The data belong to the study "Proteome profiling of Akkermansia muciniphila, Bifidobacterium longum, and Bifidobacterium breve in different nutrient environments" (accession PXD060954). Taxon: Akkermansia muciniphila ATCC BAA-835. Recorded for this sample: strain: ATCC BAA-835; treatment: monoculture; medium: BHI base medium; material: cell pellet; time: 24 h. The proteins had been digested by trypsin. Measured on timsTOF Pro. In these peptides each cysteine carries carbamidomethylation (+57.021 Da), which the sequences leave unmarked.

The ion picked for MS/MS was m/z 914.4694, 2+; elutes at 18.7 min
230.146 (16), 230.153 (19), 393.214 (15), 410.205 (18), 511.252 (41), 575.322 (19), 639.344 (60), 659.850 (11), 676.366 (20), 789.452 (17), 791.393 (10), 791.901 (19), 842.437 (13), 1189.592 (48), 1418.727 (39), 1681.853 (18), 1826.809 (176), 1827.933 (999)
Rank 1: FVYTKPGMDITPTVMK, 99%
Mods: none
Calculated mass: 1826.9311 Da
Explained intensity: 84%
Bonds covered: 8 of 15
Species: Akkermansia muciniphila
Observed mass: 1826.924 Da
Cleavage: one end was not made by the enzyme
Fragment assignments: 575.322 [y5] | 676.366 [y6] | 789.452 [y7] | 1189.592 [y11] | 1418.727 [y13] | 791.393 [y14++] | 410.205 [b3] | 511.252 [b4] | 639.344 [b5] | 1681.853 [b15] | 1827.933 [p] | 791.901 [y14++ 13C]